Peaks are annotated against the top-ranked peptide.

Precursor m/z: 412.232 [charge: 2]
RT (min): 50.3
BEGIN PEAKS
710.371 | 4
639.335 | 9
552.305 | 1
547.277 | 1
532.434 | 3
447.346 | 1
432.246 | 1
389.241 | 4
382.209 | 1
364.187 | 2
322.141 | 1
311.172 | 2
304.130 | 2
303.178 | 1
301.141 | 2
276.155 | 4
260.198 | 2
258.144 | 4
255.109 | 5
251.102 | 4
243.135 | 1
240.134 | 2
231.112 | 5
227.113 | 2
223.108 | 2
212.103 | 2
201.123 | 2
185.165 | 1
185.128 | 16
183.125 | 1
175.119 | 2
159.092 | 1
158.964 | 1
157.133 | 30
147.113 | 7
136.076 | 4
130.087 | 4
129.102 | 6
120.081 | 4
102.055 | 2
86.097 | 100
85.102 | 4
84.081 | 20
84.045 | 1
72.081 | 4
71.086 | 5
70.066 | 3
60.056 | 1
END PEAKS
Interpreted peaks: none made
Candidate: unidentified
Observed mass: 822.449 Da

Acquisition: Organism of origin: Arabidopsis thaliana. The sample: material: seedling nuclei; time: 10 days old; genotype: DEK3-GFP wild type; treatment: GFP immunoprecipitation; extract: anti-GFP pull-down of cross-linked nuclear extract. Proteolysis was carried out with trypsin. Precursors were fragmented using HCD; instrument: Q Exactive.